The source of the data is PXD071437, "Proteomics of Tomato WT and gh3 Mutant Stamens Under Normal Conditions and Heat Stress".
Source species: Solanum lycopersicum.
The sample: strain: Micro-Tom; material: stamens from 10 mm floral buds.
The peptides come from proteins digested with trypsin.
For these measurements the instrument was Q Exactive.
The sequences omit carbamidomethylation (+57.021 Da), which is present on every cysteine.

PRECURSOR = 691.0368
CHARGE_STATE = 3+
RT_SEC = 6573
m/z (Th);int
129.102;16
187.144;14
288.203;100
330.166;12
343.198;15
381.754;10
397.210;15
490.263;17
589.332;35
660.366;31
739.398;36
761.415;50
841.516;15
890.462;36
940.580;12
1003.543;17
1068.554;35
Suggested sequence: DKVPAEVVTEIETAVSDLR
Confidence in the match: confident, 98%
Alternatives: none
Modified residues: none | Elemental formula: C89H151N23O33 | Calculated monoisotopic mass: 2070.0845 Da | Error: +2.0 ppm | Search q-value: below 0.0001 | Protein match: Heat shock 70 kDa protein, mitochondrial (LOC101244620, A0A3Q7FBU5) | Organism: Solanum lycopersicum | Precursor neutral mass: 2070.089 Da | Residues whose order the peaks leave open: D1-V3, P4-V7, V8-E10, S16-D17, L18-R19
Annotation: y2 (288.203), y4 (490.263), y5 (589.332), y6 (660.366), y7 (761.415), y8 (890.462), y9 (1003.543), b3 (343.198), b7 (739.398), b10 (1068.554), int VTE (330.166), int VPAE (397.210)